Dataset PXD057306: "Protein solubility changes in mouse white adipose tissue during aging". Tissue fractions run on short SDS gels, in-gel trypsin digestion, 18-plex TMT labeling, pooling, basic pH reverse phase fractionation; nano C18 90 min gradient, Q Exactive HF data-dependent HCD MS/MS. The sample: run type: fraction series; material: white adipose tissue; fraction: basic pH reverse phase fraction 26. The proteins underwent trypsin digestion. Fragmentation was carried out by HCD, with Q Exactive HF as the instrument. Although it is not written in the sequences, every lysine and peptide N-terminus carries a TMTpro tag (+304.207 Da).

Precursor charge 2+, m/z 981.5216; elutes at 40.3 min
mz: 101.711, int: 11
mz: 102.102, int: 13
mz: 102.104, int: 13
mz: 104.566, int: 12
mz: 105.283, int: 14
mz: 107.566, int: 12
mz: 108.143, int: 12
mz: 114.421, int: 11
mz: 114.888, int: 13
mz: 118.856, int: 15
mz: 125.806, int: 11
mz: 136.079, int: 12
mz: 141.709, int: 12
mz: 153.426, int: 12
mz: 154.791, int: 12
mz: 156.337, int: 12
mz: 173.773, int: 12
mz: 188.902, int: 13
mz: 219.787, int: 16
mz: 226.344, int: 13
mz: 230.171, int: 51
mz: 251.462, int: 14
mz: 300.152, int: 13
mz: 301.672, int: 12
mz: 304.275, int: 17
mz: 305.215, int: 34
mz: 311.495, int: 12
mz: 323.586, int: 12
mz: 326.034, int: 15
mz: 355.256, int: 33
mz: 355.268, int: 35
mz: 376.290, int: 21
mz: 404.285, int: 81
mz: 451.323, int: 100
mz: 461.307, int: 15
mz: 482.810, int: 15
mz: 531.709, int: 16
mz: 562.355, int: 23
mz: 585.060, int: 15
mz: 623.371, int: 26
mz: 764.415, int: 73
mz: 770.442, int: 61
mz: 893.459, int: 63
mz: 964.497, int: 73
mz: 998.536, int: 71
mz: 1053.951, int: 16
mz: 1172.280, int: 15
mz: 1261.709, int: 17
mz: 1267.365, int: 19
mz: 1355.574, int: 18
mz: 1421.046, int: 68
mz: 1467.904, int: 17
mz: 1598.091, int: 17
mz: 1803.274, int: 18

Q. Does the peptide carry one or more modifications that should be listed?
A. Nope.

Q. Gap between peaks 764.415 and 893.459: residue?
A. Gap of 129.044 observed, consistent with residue mass 129.043 for glutamate (E).

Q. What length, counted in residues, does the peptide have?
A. Residues: 13.

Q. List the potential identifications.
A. VGTSDEAPMFGDK [high, 99%]

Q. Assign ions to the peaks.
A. 451.323 [y1]; 623.371 [y3]; 770.442 [y4]; 998.536 [y6]; 404.285 [b1]; 461.307 [b2]; 562.355 [b3]; 764.415 [b5]; 893.459 [b6]; 964.497 [b7]; 376.290 [a1]; 305.215 [intact tag]

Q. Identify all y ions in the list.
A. y1, y3, y4 and y6.

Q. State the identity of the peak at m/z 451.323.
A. The signal at m/z 451.323 corresponds to y1, namely the last residue (K), charge 1+.

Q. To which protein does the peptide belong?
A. Peptidyl-prolyl cis-trans isomerase FKBP5 (Fkbp5, Q64378), residues 40 to 52.